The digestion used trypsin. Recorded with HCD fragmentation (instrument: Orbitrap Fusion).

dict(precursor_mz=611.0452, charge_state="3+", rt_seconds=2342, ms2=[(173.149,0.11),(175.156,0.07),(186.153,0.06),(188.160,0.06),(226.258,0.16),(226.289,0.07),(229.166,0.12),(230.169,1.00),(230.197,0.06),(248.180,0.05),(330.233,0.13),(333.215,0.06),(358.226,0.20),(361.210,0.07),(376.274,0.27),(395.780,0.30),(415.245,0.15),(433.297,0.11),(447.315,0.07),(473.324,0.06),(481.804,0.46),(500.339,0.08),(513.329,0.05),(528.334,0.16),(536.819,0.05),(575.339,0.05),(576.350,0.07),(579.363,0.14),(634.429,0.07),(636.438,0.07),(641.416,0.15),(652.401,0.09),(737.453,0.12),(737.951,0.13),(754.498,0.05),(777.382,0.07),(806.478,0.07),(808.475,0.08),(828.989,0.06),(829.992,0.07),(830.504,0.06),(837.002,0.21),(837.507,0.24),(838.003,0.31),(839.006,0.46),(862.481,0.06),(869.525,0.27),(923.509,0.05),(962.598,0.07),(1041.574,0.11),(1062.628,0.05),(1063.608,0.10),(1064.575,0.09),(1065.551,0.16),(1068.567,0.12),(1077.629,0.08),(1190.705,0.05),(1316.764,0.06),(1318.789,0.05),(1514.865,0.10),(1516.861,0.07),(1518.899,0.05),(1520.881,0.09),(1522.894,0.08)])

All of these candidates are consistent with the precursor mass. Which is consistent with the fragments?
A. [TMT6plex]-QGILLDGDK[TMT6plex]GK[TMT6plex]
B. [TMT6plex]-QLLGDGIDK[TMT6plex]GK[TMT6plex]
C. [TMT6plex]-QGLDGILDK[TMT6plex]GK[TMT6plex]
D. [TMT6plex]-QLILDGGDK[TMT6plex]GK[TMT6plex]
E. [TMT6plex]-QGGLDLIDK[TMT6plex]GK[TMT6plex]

Candidate A: [TMT6plex]-QGILLDGDK[TMT6plex]GK[TMT6plex].

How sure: 99%
Ions assigned:
230.169: whole tag
481.804: y5^2
395.780: y3^2
376.274: y1
869.525: b6
358.226: b1
528.334: b3
641.416: b4
415.245: b2
737.951: y10^2 M+1
330.233: a1
737.453: y10^2
1041.574: b8
433.297: y2
652.401: y8^2
500.339: a3
1077.629: y6
962.598: y5
754.498: b5
1190.705: y7